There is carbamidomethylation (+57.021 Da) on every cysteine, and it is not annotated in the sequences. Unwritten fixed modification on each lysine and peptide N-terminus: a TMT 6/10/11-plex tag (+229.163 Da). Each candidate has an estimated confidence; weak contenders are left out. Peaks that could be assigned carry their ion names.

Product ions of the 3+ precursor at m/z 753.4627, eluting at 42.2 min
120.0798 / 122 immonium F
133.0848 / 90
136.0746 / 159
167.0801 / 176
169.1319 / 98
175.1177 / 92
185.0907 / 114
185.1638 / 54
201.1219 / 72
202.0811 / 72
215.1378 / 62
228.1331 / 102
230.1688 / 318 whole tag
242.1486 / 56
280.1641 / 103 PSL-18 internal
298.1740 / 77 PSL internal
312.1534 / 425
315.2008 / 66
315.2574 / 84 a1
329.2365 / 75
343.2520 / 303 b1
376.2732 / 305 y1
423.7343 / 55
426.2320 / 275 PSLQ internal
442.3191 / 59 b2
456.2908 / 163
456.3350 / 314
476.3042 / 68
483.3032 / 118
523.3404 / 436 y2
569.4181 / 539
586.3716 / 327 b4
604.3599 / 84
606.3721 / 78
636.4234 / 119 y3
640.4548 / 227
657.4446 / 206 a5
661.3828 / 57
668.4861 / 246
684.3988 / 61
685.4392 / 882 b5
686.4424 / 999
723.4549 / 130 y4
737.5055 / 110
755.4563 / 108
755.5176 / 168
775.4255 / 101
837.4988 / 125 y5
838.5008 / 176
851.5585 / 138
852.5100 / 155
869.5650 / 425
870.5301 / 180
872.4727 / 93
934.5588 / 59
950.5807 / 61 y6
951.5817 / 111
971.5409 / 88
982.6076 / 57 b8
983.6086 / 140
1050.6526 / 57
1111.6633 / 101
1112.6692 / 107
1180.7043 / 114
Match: LVSGVPSLQVVLNSIFK
Certainty: 0.99
Competing matches: none in contention
Modifications: only the fixed ones; Elemental formula: C100[13C]8H182N22[15N]2O27; Measured neutral mass: 2257.366 Da; Residues whose order the peaks leave open: S3-G4, P6-L8, Q9-V11

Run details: Protease for the digest: trypsin. The experiment used HCD for fragmentation.